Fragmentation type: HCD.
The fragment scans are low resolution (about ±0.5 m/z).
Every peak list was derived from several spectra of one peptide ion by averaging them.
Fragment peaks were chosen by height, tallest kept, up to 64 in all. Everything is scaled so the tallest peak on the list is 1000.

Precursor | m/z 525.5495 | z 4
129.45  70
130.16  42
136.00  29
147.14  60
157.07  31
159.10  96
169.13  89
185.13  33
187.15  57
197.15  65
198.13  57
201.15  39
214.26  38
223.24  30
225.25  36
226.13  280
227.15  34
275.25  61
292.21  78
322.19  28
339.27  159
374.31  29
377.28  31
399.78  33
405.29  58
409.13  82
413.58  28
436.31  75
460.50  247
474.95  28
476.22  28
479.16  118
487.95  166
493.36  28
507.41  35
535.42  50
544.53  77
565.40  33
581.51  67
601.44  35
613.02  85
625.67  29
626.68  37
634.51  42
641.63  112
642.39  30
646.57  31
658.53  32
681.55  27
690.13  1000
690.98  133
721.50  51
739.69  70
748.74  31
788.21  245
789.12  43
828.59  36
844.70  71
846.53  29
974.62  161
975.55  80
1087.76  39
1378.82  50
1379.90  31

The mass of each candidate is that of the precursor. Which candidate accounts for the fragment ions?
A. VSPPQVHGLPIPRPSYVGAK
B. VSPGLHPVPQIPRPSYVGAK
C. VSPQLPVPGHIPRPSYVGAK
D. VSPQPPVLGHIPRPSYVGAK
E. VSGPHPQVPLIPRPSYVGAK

Selected: C, VSPQLPVPGHIPRPSYVGAK. Count of matched b and y ions: 12 for A, 12 for B, 19 for C, 16 for D and 12 for E.

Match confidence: 0.99
Labelled peaks:
* 130.16 = y1-NH3
* 136.00 = imm(Y)
* 147.14 = y1
* 159.10 = a2
* 169.13 = b2-H2O
* 187.15 = b2
* 201.15 = y2-NH3
* 275.25 = y3
* 374.31 = y4
* 409.13 = y11+++
* 460.50 = y13+++ or b13+++
* 487.95 = y9++
* 544.53 = y10++
* 613.02 = y11++
* 641.63 = y12++
* 690.13 = y13++ or b13++
* 739.69 = y14++
* 788.21 = y15++
* 844.70 = y16++
* 974.62 = y9
* 975.55 = y9 isotope
* 1087.76 = y10